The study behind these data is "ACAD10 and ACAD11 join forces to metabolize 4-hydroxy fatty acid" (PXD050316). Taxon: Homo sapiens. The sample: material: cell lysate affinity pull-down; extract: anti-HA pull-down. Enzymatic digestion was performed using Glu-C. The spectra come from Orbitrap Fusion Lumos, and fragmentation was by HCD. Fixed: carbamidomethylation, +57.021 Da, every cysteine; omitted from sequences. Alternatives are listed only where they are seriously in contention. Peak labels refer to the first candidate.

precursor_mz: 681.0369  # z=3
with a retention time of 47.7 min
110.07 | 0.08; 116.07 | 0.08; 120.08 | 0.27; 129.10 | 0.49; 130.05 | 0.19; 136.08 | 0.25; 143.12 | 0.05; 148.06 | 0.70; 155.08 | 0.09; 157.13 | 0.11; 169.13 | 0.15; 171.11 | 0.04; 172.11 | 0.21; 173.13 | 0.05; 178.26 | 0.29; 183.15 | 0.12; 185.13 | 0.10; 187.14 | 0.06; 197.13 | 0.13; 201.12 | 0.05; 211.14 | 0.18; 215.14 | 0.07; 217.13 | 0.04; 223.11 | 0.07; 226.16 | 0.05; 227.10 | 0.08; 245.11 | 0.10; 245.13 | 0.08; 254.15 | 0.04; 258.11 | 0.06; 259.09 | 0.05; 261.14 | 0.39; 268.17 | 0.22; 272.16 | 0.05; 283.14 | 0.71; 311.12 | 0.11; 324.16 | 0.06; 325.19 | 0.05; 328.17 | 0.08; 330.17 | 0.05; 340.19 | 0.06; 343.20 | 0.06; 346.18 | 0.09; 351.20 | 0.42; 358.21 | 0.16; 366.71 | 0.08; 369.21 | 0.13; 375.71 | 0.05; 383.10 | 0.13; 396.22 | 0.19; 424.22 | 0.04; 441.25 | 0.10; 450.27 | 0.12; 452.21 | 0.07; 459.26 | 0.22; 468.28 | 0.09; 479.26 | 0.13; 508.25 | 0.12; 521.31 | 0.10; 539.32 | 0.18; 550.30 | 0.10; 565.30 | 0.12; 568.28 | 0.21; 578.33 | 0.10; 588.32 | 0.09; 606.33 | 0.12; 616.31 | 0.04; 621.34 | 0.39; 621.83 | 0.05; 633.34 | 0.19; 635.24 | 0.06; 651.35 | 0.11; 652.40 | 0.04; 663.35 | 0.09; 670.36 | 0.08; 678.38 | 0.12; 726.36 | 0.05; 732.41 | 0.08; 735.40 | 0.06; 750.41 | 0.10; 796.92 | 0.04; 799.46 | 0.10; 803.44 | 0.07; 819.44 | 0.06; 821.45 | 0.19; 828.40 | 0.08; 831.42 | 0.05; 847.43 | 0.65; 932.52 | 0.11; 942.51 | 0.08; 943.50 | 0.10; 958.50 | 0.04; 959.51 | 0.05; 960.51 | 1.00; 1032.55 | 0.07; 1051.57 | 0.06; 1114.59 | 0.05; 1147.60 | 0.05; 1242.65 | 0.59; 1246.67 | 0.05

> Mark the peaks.
130.05	y(1)-H2O
148.06	y(1)
183.15	a(2)
211.14	b(2)
254.15	internal-VAT-H2O
261.14	y(2)
268.17	b(3)
272.16	internal-VAT
283.14	internal-PGQ
325.19	internal-QPV
340.19	internal-PEL
343.20	internal-ATVA
369.21	internal-PVAT
396.22	b(4)
452.21	internal-PGAPE
468.28	internal-PVATV
479.26	internal-PGQPV
508.25	internal-PGQPGA
539.32	internal-PVATVA
550.30	b(6)
565.30	internal-PGAPEL
621.34	b(7)
799.46	y(8)
819.44	a(9)
847.43	b(9)
932.52	a(10)
942.51	b(10)-H2O
960.51	b(10)
1114.59	b(12)
1242.65	b(13)

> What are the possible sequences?
LPGQPGAPELPGQPVATVALE
ID confidence: secure
Could also be: none found

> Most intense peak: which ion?
m/z 960.51 is assigned as b(10), that is, the first 10 residues (LPGQPGAPEL), charge 1+.

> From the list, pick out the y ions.
y1, y2 and y8.

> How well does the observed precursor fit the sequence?
Taking 681.0370 as the calculated m/z, the error equals -0.1 ppm.

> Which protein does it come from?
Protein SON (SON, P18583), residues 632 to 652.